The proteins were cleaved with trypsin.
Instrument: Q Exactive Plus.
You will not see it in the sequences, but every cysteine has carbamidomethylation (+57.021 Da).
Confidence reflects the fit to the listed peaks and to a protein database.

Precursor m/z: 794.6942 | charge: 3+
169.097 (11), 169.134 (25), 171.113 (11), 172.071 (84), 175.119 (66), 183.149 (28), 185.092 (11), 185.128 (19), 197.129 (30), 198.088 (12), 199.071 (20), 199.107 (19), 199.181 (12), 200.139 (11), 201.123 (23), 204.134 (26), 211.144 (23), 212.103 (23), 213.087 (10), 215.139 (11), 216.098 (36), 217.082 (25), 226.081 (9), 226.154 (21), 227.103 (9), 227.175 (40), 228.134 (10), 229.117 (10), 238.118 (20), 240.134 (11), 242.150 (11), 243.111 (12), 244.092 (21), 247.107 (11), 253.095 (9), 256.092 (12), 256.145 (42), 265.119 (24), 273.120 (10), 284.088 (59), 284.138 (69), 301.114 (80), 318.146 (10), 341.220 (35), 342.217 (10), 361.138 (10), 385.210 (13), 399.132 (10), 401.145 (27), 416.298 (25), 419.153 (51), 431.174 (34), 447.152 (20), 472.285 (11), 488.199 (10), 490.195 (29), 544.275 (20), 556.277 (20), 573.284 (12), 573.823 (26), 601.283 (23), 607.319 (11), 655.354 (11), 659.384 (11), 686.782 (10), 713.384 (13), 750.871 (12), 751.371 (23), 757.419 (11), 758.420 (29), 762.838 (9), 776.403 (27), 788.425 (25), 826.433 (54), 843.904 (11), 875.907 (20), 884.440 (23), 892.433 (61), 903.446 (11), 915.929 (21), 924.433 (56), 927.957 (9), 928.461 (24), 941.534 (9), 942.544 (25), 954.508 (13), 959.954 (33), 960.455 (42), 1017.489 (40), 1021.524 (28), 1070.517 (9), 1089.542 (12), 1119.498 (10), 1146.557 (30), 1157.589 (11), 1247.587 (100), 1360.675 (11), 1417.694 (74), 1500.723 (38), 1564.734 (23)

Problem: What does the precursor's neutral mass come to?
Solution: 2381.061 Da; that is (m/z − 1.00728) times 3.

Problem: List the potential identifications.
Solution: GNEYAPWM[Oxidation]GITENDENEIRK
Conf.: very high, 99%
Other candidates: none close

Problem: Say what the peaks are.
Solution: {"y10": 1247.59, "b2": 172.07, "b3": 301.11, "y12": 1417.69, "y15-CH4SO^2": 892.43, "b3-NH3": 284.09, "y15^2": 924.43, "y16^2 iso1": 960.46, "y8": 1017.49, "y13-CH4SO": 1500.72, "internal PWM[Oxidation]": 431.17, "y16^2": 959.95, "y3": 416.30, "y6": 788.43, "internal PWM[Oxidation]GI": 601.28, "y13": 1564.73, "y15-NH3^2": 915.93, "b4-NH3": 447.15, "y14^2": 875.91, "y7": 903.45, "y5": 659.38, "y11": 1360.68, "y3-NH3^2": 200.14, "y14-CH4SO^2": 843.90, "internal PWM[Oxidation]G": 488.20, "internal M[Oxidation]GI": 318.15, "a3": 273.12, "y16-CH4SO^2": 927.96}

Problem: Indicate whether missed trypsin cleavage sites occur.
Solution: Missed after R19; count 1.

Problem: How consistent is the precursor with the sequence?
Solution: We calculate m/z 794.6937, so the error is +0.6 ppm.